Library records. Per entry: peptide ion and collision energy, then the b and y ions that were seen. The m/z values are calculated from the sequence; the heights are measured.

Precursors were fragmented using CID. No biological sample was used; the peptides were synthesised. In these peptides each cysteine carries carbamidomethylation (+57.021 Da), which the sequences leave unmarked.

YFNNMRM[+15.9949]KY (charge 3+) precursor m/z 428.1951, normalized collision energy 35
[182.081,5] (y1)
[229.109,1] (y3^2+)
[307.160,1] (y4^2+)
[310.176,1] (y2)
[311.139,9] (b2)
[372.680,2] (y5^2+)
[413.687,4] (b6^2+)
[429.702,1] (y6^2+)
[457.212,1] (y3)
[486.723,100] (y7^2+)
[487.205,100] (b7^2+)
[539.225,1] (b4)
[551.252,6] (b8^2+)
[560.257,69] (y8^2+)
[613.313,1] (y4)
[744.353,1] (y5)
[858.396,1] (y6)
[973.402,1] (b7)

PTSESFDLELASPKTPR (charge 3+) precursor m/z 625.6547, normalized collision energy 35
[175.119,1] (y1)
[187.113,1] (y3^2+)
[199.108,3] (b2)
[251.161,1] (y4^2+)
[272.172,1] (y2)
[286.140,1] (b3)
[299.687,1] (y5^2+)
[343.203,2] (y6^2+)
[373.219,2] (y3)
[378.722,1] (y7^2+)
[415.182,2] (b4)
[435.264,4] (y8^2+)
[499.785,1] (y9^2+)
[501.314,1] (y4)
[502.214,1] (b5)
[556.327,5] (y10^2+)
[598.367,10] (y5)
[613.841,27] (y11^2+)
[649.283,1] (b6)
[685.399,6] (y6)
[687.375,11] (y12^2+)
[730.891,23] (y13^2+)
[751.872,1] (b14^2+)
[756.436,5] (y7)
[764.310,2] (b7)
[795.412,12] (y14^2+)
[802.396,1] (b15^2+)
[838.928,100] (y15^2+)
[850.923,1] (b16^2+)
[869.520,2] (y8)
[877.394,1] (b8)
[889.452,38] (y16^2+)
[998.563,1] (y9)
[1006.436,3] (b9)
[1111.647,1] (y10)
[1119.520,1] (b10)
[1190.558,1] (b11)
[1226.674,1] (y11)
[1277.590,1] (b12)
[1374.642,1] (b13)
[1589.817,1] (y14)

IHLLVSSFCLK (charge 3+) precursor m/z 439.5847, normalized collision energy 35
[147.113,7] (y1)
[251.150,8] (b2)
[260.197,5] (y2)
[284.152,11] (y4^2+)
[288.697,22] (b5^2+)
[327.668,59] (y5^2+)
[332.213,34] (b6^2+)
[364.234,9] (b3)
[371.184,100] (y6^2+)
[375.729,29] (b7^2+)
[420.228,37] (y3)
[449.263,4] (b8^2+)
[477.260,22] (y8^2+)
[477.318,22] (b4)
[529.279,7] (b9^2+)
[567.296,42] (y4)
[576.387,64] (b5)
[585.821,16] (b10^2+)
[654.328,31] (y5)
[663.419,16] (b6)
[741.360,22] (y6)
[750.451,5] (b7)

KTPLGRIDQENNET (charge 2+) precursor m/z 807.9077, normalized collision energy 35
[230.150,2] (b2)
[249.108,1] (y2)
[327.203,1] (b3)
[363.151,2] (y3)
[440.287,1] (b4)
[441.264,2] (b8^2+)
[477.194,5] (y4)
[497.308,1] (b5)
[505.293,1] (b9^2+)
[559.757,1] (y9^2+)
[569.814,9] (b10^2+)
[588.268,2] (y10^2+)
[606.237,3] (y5)
[626.836,8] (b11^2+)
[644.810,1] (y11^2+)
[653.409,10] (b6)
[683.857,33] (b12^2+)
[693.336,69] (y12^2+)
[734.295,47] (y6)
[743.860,24] (y13^2+)
[748.379,100] (b13^2+)
[766.493,11] (b7)
[849.322,2] (y7)
[881.520,84] (b8)
[962.406,2] (y8)
[1009.579,15] (b9)
[1118.507,3] (y9)
[1138.621,20] (b10)
[1175.529,18] (y10)
[1252.664,6] (b11)
[1288.613,3] (y11)
[1366.707,1] (b12)
[1385.666,68] (y12)
[1486.713,9] (y13)

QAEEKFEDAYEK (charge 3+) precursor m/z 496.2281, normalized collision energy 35
[147.113,4] (y1)
[200.103,4] (b2)
[220.113,1] (y3^2+)
[255.632,5] (y4^2+)
[276.155,7] (y2)
[313.145,22] (y5^2+)
[329.146,1] (b3)
[367.179,2] (b6^2+)
[377.666,5] (y6^2+)
[431.701,4] (b7^2+)
[439.219,42] (y3)
[451.201,39] (y7^2+)
[458.188,3] (b4)
[510.256,38] (y4)
[515.248,100] (y8^2+)
[579.769,95] (y9^2+)
[586.283,2] (b5)
[606.264,1] (b10^2+)
[625.283,93] (y5)
[644.291,63] (y10^2+)
[670.786,15] (b11^2+)
[679.809,12] (y11^2+)
[754.325,26] (y6)
[862.394,1] (b7)
[901.394,6] (y7)
[1211.521,1] (b10)

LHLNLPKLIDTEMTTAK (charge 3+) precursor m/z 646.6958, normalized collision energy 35
[218.150,1] (y2)
[251.150,19] (b2)
[276.147,1] (y5^2+)
[296.184,1] (b5^2+)
[319.198,1] (y3)
[364.234,8] (b3)
[391.192,1] (y7^2+)
[408.758,3] (b7^2+)
[420.245,2] (y4)
[465.300,10] (b8^2+)
[478.277,3] (b4)
[505.247,3] (y9^2+)
[521.842,4] (b9^2+)
[551.286,5] (y5)
[579.356,9] (b10^2+)
[591.361,13] (b5)
[625.837,3] (y11^2+)
[674.363,13] (y12^2+)
[680.328,5] (y6)
[688.414,2] (b6)
[694.401,3] (b12^2+)
[730.905,7] (y13^2+)
[759.921,1] (b13^2+)
[781.376,12] (y7)
[787.927,27] (y14^2+)
[810.445,2] (b14^2+)
[816.509,4] (b7)
[844.469,100] (y15^2+)
[860.969,1] (b15^2+)
[896.403,20] (y8)
[896.487,20] (b16^2+)
[912.998,3] (y16^2+)
[929.593,2] (b8)
[1009.487,10] (y9)
[1042.677,1] (b9)
[1122.571,5] (y10)
[1157.704,1] (b10)
[1250.666,1] (y11)
[1258.752,1] (b11)
[1347.719,1] (y12)
[1387.794,1] (b12)
[1460.803,1] (y13)
[1518.835,1] (b13)

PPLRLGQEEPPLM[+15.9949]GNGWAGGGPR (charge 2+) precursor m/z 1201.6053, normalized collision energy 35
[386.215,1] (y4)
[443.236,2] (y5)
[464.298,1] (b4)
[514.273,1] (y6)
[538.241,1] (y11^2+)
[577.382,2] (b5)
[634.404,1] (b6)
[643.309,1] (y13^2+)
[664.372,1] (b12^2+)
[700.353,2] (y7)
[737.890,1] (b13^2+)
[756.357,1] (y15^2+)
[757.374,5] (y8)
[762.462,2] (b7)
[766.401,1] (b14^2+)
[820.878,1] (y16^2+)
[823.422,1] (b15^2+)
[851.933,1] (b16^2+)
[871.417,2] (y9)
[891.505,25] (b8)
[913.418,1] (y18^2+)
[928.438,7] (y10)
[944.972,1] (b17^2+)
[980.491,2] (b18^2+)
[1009.002,1] (b19^2+)
[1020.547,100] (b9)
[1037.512,8] (b20^2+)
[1048.010,2] (y20^2+)
[1066.023,1] (b21^2+)
[1075.474,2] (y11)
[1104.553,8] (y21^2+)
[1114.549,3] (b22^2+)
[1117.600,3] (b10)
[1153.079,17] (y22^2+)
[1188.558,1] (y12)
[1285.611,1] (y13)
[1327.737,3] (b12)
[1382.663,42] (y14)
[1474.772,5] (b13)
[1511.706,6] (y15)
[1531.794,1] (b14)
[1640.749,1] (y16)
[1645.837,2] (b15)
[1702.858,1] (b16)
[1768.807,1] (y17)
[1825.829,2] (y18)
[1888.937,1] (b17)
[1938.913,1] (y19)
[1959.974,1] (b18)

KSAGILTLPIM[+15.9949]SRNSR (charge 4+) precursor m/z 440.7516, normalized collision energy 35
[144.089,1] (b3^2+)
[175.119,1] (y1)
[178.103,1] (y4^3+)
[207.114,1] (y5^3+)
[216.134,1] (b2)
[229.142,1] (b5^2+)
[256.126,1] (y6^3+)
[262.151,1] (y2)
[266.651,1] (y4^2+)
[285.684,2] (b6^2+)
[287.171,1] (b3)
[293.820,1] (y7^3+)
[310.167,1] (y5^2+)
[326.171,17] (y8^3+)
[336.208,3] (b7^2+)
[344.193,1] (b4)
[363.866,5] (y9^3+)
[376.194,1] (y3)
[383.685,24] (y6^2+)
[392.750,13] (b8^2+)
[397.549,5] (y10^3+)
[435.243,1] (y11^3+)
[440.227,1] (y7^2+)
[457.277,6] (b5)
[462.271,1] (b13^3+)
[472.938,1] (y12^3+)
[488.753,100] (y8^2+)
[491.945,1] (y13^3+)
[497.818,1] (b10^2+)
[500.285,1] (b14^3+)
[515.624,1] (y14^3+)
[529.296,1] (b15^3+)
[532.295,1] (y4)
[545.295,5] (y9^2+)
[570.361,3] (b6)
[571.336,1] (b11^2+)
[595.819,17] (y10^2+)
[619.327,1] (y5)
[652.361,1] (y11^2+)
[671.409,6] (b7)
[708.903,1] (y12^2+)
[737.414,1] (y13^2+)
[766.362,1] (y6)
[784.493,2] (b8)
[793.440,1] (b15^2+)
[816.448,1] (y15^2+)
[976.499,1] (y8)

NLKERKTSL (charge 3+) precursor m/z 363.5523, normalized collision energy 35
[132.102,3] (y1)
[219.134,1] (y2)
[228.134,4] (b2)
[243.140,1] (b4^2+)
[302.692,7] (y5^2+)
[320.182,3] (y3)
[321.190,1] (b5^2+)
[356.229,1] (b3)
[367.214,1] (y6^2+)
[385.238,1] (b6^2+)
[431.261,52] (y7^2+)
[435.761,3] (b7^2+)
[448.277,1] (y4)
[479.277,12] (b8^2+)
[485.272,2] (b4)
[487.803,100] (y8^2+)
[604.378,1] (y5)
[641.373,1] (b5)
[733.420,1] (y6)
[769.468,1] (b6)
[861.515,1] (y7)

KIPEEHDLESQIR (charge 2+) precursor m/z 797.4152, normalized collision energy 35
[242.186,1] (b2)
[288.203,1] (y2)
[339.239,1] (b3)
[373.214,1] (y6^2+)
[416.262,1] (y3)
[425.209,1] (b7^2+)
[468.282,1] (b4)
[499.257,1] (y8^2+)
[503.294,4] (y4)
[546.272,1] (b9^2+)
[563.778,3] (y9^2+)
[597.324,1] (b5)
[628.299,1] (y10^2+)
[632.336,2] (y5)
[676.826,100] (y11^2+)
[710.359,1] (b12^2+)
[733.368,14] (y12^2+)
[734.383,8] (b6)
[745.420,9] (y6)
[849.410,3] (b7)
[860.447,3] (y7)
[962.494,1] (b8)
[997.506,5] (y8)
[1091.537,2] (b9)
[1126.549,3] (y9)
[1178.569,1] (b10)
[1255.591,1] (y10)
[1306.627,1] (b11)
[1352.644,6] (y11)
[1419.711,1] (b12)
[1465.728,1] (y12)

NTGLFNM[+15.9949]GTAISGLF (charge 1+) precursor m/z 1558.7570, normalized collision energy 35
[794.350,26] (b7)
[952.419,13] (b9)
[1023.456,36] (b10)
[1026.492,38] (y10)
[1136.541,100] (b11)
[1173.561,6] (y11)
[1223.573,64] (b12)
[1280.594,50] (b13)
[1286.645,20] (y12)
[1343.666,20] (y13)
[1393.678,76] (b14)
[1444.714,36] (y14)

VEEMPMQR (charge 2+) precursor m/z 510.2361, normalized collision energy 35
[175.119,5] (y1)
[229.118,41] (b2)
[266.139,5] (y4^2+)
[303.178,2] (y2)
[331.659,1] (y5^2+)
[358.161,29] (b3)
[396.181,6] (y6^2+)
[434.218,3] (y3)
[460.702,11] (y7^2+)
[489.201,41] (b4)
[531.271,76] (y4)
[586.254,1] (b5)
[662.311,34] (y5)
[717.295,1] (b6)
[791.354,100] (y6)
[845.353,5] (b7)
[920.396,3] (y7)

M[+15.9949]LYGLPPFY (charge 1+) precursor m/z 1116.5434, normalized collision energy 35
[329.150,1] (y2)
[424.190,1] (b3)
[426.202,3] (y3)
[481.212,1] (b4)
[523.255,100] (y4)
[594.296,3] (b5)
[636.339,1] (y5)
[691.348,2] (b6)
[693.361,1] (y6)
[788.401,1] (b7)
[856.424,3] (y7)
[935.470,11] (b8)
[969.508,1] (y8)

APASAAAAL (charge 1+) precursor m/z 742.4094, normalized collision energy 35
[240.134,2] (b3)
[274.176,1] (y3)
[327.166,7] (b4)
[345.213,1] (y4)
[398.203,16] (b5)
[416.250,1] (y5)
[469.241,35] (b6)
[503.282,3] (y6)
[540.278,73] (b7)
[574.320,1] (y7)
[611.315,100] (b8)
[671.372,2] (y8)